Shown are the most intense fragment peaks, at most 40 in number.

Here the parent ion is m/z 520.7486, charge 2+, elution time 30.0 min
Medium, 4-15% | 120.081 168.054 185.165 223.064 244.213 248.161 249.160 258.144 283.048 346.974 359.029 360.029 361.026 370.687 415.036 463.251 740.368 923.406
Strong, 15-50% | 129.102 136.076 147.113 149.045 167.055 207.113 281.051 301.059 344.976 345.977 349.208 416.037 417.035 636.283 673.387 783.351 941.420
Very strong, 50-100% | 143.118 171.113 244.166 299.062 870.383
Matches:
- VASFDGDTTK [0.99]
Mods: none; Calculated monoisotopic mass: 1039.4822 Da; Share of listed intensity explained: 41%; Bonds covered: 7 of 9; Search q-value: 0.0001; Source protein: Uncharacterized protein (EHI_164800, C4M1X3)
Annotated peaks:
120.08,F immonium
129.10,y1-H2O
143.12,a2
147.11,y1
171.11,b2
248.16,y2
258.14,b3
349.21,y3
636.28,y6
783.35,y7
870.38,y8
923.41,y9-H2O
941.42,y9

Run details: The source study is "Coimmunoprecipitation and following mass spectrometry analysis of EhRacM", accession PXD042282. The specimen is from Entamoeba histolytica HM-1:IMSS. Conditions of this sample: strain: HM-1:IMSS; material: trophozoites; genotype: empty vector (pEhEx-HA mock); treatment: DSP crosslinking; medium: BIS medium; extract: anti-HA co-immunoprecipitation eluate. Proteolytic enzyme: trypsin. Mass spectrometer used: Orbitrap Fusion Lumos.